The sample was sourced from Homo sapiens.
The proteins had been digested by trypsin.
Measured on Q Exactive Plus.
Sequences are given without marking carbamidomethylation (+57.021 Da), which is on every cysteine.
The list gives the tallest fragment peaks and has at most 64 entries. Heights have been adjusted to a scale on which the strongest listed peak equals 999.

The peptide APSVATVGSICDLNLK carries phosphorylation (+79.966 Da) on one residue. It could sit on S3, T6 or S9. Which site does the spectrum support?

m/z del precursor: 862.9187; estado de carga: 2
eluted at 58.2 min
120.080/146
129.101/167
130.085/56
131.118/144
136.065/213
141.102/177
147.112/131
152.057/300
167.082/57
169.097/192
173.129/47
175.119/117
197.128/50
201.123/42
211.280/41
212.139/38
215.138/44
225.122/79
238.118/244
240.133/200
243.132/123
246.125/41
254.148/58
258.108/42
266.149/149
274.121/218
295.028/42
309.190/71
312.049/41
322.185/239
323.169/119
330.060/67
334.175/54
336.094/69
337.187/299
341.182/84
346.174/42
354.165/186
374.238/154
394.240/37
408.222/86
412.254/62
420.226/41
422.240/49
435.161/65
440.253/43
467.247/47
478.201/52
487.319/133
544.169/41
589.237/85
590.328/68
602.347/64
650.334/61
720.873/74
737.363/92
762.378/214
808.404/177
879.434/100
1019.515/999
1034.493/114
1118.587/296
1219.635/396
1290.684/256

Looking at b3 at 336.094, y11 at 1219.635 and y12 at 1290.684, the match is with S3, not with T6. What is seen for y9 at 1019.515, y10 at 1118.587 and y11 at 1219.635 fits S3 and does not fit S9. Localized to S3: APS(ph)VATVGSICDLNLK.

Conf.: 99%
What each peak is: y9 1019.52, y11 1219.64, b4-98 337.19, y10 1118.59, y12 1290.68, b3-98 238.12, internal-IC 274.12, y6 762.38, b2 169.10, a2 141.10, y1-18 129.10, y3 374.24, y4 487.32, y1 147.11, b5-98 408.22, b6-18 589.24, b3 336.09, b4 435.16, y5 602.35, y1-17 130.09, internal-TV-28 173.13, internal-TV 201.12, internal-IC-28 246.13